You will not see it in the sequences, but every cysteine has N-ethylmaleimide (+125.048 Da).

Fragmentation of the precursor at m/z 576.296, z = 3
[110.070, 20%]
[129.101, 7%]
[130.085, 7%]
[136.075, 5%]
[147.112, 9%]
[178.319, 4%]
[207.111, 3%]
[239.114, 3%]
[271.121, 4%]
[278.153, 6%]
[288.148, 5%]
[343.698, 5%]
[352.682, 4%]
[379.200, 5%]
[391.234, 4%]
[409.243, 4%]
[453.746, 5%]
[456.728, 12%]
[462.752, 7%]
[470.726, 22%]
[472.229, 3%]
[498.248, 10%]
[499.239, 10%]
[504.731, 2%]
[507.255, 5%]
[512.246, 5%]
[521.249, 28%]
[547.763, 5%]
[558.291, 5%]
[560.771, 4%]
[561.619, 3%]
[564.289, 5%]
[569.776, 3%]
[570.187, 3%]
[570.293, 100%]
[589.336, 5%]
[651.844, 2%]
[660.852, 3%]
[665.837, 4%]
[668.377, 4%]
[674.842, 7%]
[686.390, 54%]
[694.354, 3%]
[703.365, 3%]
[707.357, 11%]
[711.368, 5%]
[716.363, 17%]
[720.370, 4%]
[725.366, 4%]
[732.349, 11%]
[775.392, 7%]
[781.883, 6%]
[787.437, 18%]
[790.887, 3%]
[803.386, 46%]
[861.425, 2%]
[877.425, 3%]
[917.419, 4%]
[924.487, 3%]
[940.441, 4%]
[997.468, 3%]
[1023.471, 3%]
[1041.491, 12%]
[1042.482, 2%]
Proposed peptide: MRPSPYAHTPPLTMK
Reliability: 0.99
Modified residues: none
Formula: C77H123N21O20S2
Theoretical neutral mass: 1725.8695 Da
Explained intensity: 81%
Cleavages seen: 10 of 14
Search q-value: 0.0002
Order not shown by the fragments: M1-R2, P3-S4, P5-Y6, P11-L12
Assigned peaks: 110.070 (imm(H)); 129.101 (y_1-H2O); 130.085 (y_1-NH3); 136.075 (imm(Y)); 147.112 (y_1); 239.114 (int(HT)); 271.121 (b_2-NH3); 278.153 (y_2); 288.148 (b_2); 343.698 (y_6^2); 379.200 (y_3); 409.243 (int(TPPL)); 453.746 (y_8-H2O^2); 462.752 (y_8^2); 470.726 (b_8^2); 472.229 (b_4); 512.246 (b_9-H2O^2); 521.249 (b_9^2); 560.771 (b_10-H2O^2); 569.776 (b_10^2); 570.293 (p-H2O^3); 589.336 (y_5); 665.837 (b_12-H2O^2); 668.377 (y_6-H2O); 674.842 (b_12^2); 686.390 (y_6); 711.368 (y_13-H2O^2); 716.363 (b_13-H2O^2); 720.370 (y_13^2); 725.366 (b_13^2); 732.349 (b_6); 775.392 (a_7); 781.883 (b_14-H2O^2); 787.437 (y_7); 790.887 (b_14^2); 803.386 (b_7); 924.487 (y_8); 940.441 (b_8); 1023.471 (b_9-H2O); 1041.491 (b_9)

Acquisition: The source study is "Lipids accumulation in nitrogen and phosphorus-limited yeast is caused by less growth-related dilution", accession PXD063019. Species in the dataset: Yarrowia lipolytica and Rhodotorula toruloides. Sample details: strain: IFO0880; material: cells; method: label-free data-dependent acquisition, Orbitrap Fusion Lumos. The proteins had been digested by trypsin. Fragmentation = HCD.